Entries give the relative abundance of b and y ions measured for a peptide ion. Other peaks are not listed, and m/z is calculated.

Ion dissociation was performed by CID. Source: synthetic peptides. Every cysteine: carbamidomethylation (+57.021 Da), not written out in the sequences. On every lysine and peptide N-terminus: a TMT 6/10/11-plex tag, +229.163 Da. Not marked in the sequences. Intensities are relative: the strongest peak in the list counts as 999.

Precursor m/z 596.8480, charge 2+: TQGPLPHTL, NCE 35
233.150:10 [y2]
331.218:20 [b1]
370.208:30 [y3]
431.743:10 [y8 2+]
459.276:50 [b2]
467.261:330 [y4]
480.777:659 [b7 2+]
516.298:50 [b3]
531.301:869 [b8 2+]
580.345:90 [y5]
613.351:10 [b4]
677.398:10 [y6]
726.435:999 [b5]
734.420:20 [y7]
823.488:40 [b6]
960.546:40 [b7]

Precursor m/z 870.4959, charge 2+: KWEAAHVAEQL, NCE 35
522.816:160 [b5 2+]
559.309:20 [y5]
577.285:270 [y10 2+]
587.428:50 [b1]
591.345:899 [b6 2+]
640.879:719 [b7 2+]
676.398:559 [b8 2+]
696.367:80 [y6]
740.919:839 [b9 2+]
767.405:20 [y7]
773.507:40 [b2]
804.949:999 [b10 2+]
838.442:110 [y8]
902.550:100 [b3]
967.484:10 [y9]
973.587:80 [b4]
1044.624:200 [b5]
1153.564:40 [y10]
1181.683:90 [b6]
1280.752:20 [b7]
1351.789:10 [b8]
1480.831:10 [b9]

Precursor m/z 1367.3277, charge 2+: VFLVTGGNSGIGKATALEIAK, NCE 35
447.313:187 [y2]
476.307:187 [b2]
560.397:312 [y3]
589.391:687 [b3]
688.460:500 [b4]
689.440:312 [y4]
789.507:562 [b5]
802.524:125 [y5]
815.519:125 [y12 2+]
846.529:62 [b6]
859.035:62 [y13 2+]
873.561:375 [y6]
880.527:125 [b14 2+]
903.550:125 [b7]
944.567:250 [y15 2+]
966.570:250 [b16 2+]
973.078:375 [y16 2+]
974.608:500 [y7]
1017.593:562 [b8]
1023.602:937 [y17 2+]
1045.646:562 [y8]
1073.136:624 [y18 2+]
1087.633:999 [b18 2+]
1104.625:312 [b9]
1129.678:437 [y19 2+]
1144.175:624 [b19 2+]
1161.646:312 [b10]
1179.693:687 [b20 2+]
1203.212:624 [y20 2+]
1274.731:687 [b11]
1331.752:687 [b12]
1402.903:250 [y9]
1459.925:999 [y10]
1573.009:312 [y11]
1630.030:250 [y12]
1689.010:437 [b13]
1717.062:500 [y13]
1760.047:437 [b14]
1831.105:250 [y14]
1861.095:250 [b15]
1888.127:437 [y15]
1932.132:312 [b16]
1945.148:687 [y16]

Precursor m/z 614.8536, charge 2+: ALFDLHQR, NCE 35
175.119:10 [y1]
301.207:100 [b1]
303.178:10 [y2]
414.291:90 [b2]
440.236:30 [y3]
463.768:40 [b6 2+]
464.754:40 [y7 2+]
527.798:90 [b7 2+]
553.320:969 [y4]
561.360:100 [b3]
668.347:50 [y5]
676.387:999 [b4]
789.471:80 [b5]
815.416:50 [y6]
926.530:60 [b6]
928.500:120 [y7]
1054.588:90 [b7]

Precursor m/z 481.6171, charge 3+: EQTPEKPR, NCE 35
175.119:310 [y1]
272.172:170 [y2]
315.218:769 [y3 2+]
359.213:180 [b1]
379.740:50 [y4 2+]
428.266:220 [y5 2+]
487.271:120 [b2]
542.819:260 [y7 2+]
586.340:999 [b6 2+]
588.319:240 [b3]
629.430:40 [y3]
634.866:270 [b7 2+]
685.372:20 [b4]
758.472:20 [y4]
814.414:260 [b5]
855.525:50 [y5]